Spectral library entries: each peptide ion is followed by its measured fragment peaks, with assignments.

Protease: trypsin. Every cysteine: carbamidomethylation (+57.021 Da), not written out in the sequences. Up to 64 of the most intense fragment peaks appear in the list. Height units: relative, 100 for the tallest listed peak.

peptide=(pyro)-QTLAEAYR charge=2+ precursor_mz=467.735
69.070 3
70.029 1
70.065 10
72.081 12
74.060 7 T immonium
84.044 7 a1
84.081 14
86.096 100 L/I immonium
87.055 4
88.039 2
92.425 1
101.071 1 Q immonium
102.055 7 E immonium
104.053 8
110.071 15
112.087 1 R-17 immonium
120.081 11
129.066 1
129.102 11
130.086 7
136.076 8 Y immonium
141.102 3
143.118 3
147.113 8
149.022 1
155.081 1
157.134 4 internal LA-28
158.092 3 y1-17
159.091 1
167.081 1
173.092 3 internal AE-28
175.119 11 y1
185.092 1 a2
185.128 3 internal LA
195.077 3 b2-18
197.105 1
201.087 7 internal AE
207.113 1
213.087 1 b2
237.134 4
260.195 3
267.116 3
272.123 1 internal AEA
280.165 6
291.164 1
298.176 1 a3
308.161 11 b3-18
321.155 3 y2-17
326.171 9 b3
338.182 7 y2
350.218 3
397.210 1 b4
409.219 20 y3
449.324 2
463.300 2
520.247 1 y4-18
538.261 18 y4
538.337 1
576.387 1
591.292 3 y5-18
609.298 17 y5
692.358 1
Match confidence: confident

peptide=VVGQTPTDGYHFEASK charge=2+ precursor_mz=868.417
129.102 6 y1-18
130.086 2 y1-17
147.113 6 y1
169.061 6
171.149 50 a2
174.123 2
186.087 26 internal GQ
199.144 40 b2
201.122 2
212.102 5 internal QT-18
213.087 6
227.175 2
230.113 4 internal QT
234.144 9 y2
252.097 2
256.166 7 b3
269.123 10 internal GQT-18
270.108 11
273.191 12
285.157 10 internal VGQ
287.134 22 internal GQT
287.162 2
305.182 11 y3
339.202 2
341.182 2
356.228 2 a4
368.192 13
384.224 8 b4
386.202 8 internal VGQT
422.238 2
434.223 9 y4
440.250 6
457.275 2 a5
467.259 7 b5-18
468.252 2
485.272 12 b5
581.294 14 y5
626.285 2 y11^2+
634.262 5
671.278 7 internal PTDGYH
700.339 2 y6-18
705.296 3
718.348 16 y6
769.358 2 y14^2+
818.346 5
938.437 21 y8
947.395 9
1018.420 10
1053.465 9 y9
1105.468 6
1119.474 2
1123.484 2
1137.509 2
1154.514 8 y10
1233.545 15 y11-18
1251.563 100 y11
1308.583 2
1334.608 2 y12-18
1352.613 26 y12
1354.583 3
1502.671 2
1519.688 2 y14-18
1520.692 4
1537.687 12 y14
Match confidence: confident